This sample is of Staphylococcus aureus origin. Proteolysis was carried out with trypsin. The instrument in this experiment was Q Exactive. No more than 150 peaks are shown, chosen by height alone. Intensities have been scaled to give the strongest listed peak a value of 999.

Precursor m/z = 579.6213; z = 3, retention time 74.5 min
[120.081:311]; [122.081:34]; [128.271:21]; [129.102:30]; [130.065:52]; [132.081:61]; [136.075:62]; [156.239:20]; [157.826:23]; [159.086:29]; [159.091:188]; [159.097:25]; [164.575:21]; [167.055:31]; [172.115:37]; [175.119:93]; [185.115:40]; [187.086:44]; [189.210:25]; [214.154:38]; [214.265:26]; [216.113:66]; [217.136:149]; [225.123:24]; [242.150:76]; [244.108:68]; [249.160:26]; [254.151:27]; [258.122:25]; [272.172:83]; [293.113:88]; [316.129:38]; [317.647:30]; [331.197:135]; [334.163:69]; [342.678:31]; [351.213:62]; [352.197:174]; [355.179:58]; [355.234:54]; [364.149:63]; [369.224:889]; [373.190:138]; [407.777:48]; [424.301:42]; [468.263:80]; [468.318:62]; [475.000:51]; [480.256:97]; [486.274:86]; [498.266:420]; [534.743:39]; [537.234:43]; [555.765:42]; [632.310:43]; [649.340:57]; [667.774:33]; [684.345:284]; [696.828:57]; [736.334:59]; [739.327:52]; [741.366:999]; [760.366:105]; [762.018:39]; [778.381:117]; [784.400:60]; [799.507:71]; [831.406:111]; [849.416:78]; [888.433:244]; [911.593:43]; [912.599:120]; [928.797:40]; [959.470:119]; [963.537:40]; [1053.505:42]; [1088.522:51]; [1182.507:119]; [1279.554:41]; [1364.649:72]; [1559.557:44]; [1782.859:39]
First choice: QIMIYEAFGWEPPR
Certainty: confident, 99%
Also possible: none close
PTMs: none | Monoisotopic mass: 1735.8392 Da | Precursor error: +1.6 ppm | Explained intensity: 73% | Bonds covered: 12 of 13 | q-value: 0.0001 | Source protein: Glutamate--tRNA ligase (gltX, P67021) | Location: 225-238 | Protein's organism: Staphylococcus aureus
Interpreted peaks:
* 175.119 = y1
* 272.172 = y2
* 369.224 = y3
* 185.115 = y3 2+
* 498.266 = y4
* 684.345 = y5
* 342.678 = y5 2+
* 741.366 = y6
* 888.433 = y7
* 959.470 = y8
* 1088.522 = y9
* 242.150 = b2
* 373.190 = b3
* 486.274 = b4
* 649.340 = b5
* 778.381 = b6
* 849.416 = b7
* 1053.505 = b9
* 351.213 = y3-H2O
* 352.197 = y3-NH3
* 480.256 = y4-H2O
* 334.163 = y5-NH3 2+
* 225.123 = b2-NH3
* 355.179 = b3-H2O
* 468.263 = b4-H2O
* 632.310 = b5-NH3
* 760.366 = b6-H2O
* 831.406 = b7-H2O
* 214.154 = a2
* 216.113 = GW-CO internal
* 244.108 = GW internal
* 293.113 = YE internal
* 316.129 = WE internal
* 364.149 = YEA internal
* 537.234 = MIYE internal
* 120.081 = imm F
* 136.075 = imm Y
* 159.091 = imm W